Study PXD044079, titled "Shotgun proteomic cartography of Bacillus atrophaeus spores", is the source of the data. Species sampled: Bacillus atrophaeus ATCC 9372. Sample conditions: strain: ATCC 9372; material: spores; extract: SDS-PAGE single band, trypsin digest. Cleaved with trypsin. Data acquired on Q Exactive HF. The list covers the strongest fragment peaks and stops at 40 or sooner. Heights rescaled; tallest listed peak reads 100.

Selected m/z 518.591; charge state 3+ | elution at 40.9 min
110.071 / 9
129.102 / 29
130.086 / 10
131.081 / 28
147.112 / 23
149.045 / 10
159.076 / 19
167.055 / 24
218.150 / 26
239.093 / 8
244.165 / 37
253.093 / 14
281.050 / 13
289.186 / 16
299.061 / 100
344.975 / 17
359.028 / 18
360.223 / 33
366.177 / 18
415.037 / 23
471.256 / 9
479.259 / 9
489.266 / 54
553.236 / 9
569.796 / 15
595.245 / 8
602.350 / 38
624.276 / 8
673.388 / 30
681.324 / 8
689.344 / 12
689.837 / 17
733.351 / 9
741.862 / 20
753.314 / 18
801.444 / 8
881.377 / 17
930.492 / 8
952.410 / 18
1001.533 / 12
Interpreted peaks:
y1 +K 147.112
y2 +A 218.150
y3 +A 289.186
y4 +A 360.223
y5 +E 489.266
y6 +I 602.350
y7 +A 673.388
y8 +Q 801.444
y9 +E 930.492
y10 +A 1001.533
y11++ +H 569.796
y14++ +SQE 741.862
b2 +AS 159.076
b5 +QEH 553.236
b6 +A 624.276
b7 +E 753.314
b8 +Q 881.377
b9 +A 952.410
y1-H2O 129.102
y1-NH3 130.086
y5-H2O 471.256
y13-H2O++ 689.344
y13-NH3++ 689.837
y14-NH3++ 733.351
a2 131.081
immonium H 110.071
Candidate: ASQEHAEQAIEAAAK, firm, 99%
Modifications: none
Chemical formula: C64H104N20O25
Monoisotopic mass: 1552.7481 Da
Intensity explained: 62%
From protein: 1-pyrroline-5-carboxylate dehydrogenase (rocA, A0ABM5M4L2)
Location: 70-84
Taxon: Bacillus atrophaeus
Measured neutral mass: 1552.751 Da
Order not fixed by the main ion series: Q3-E4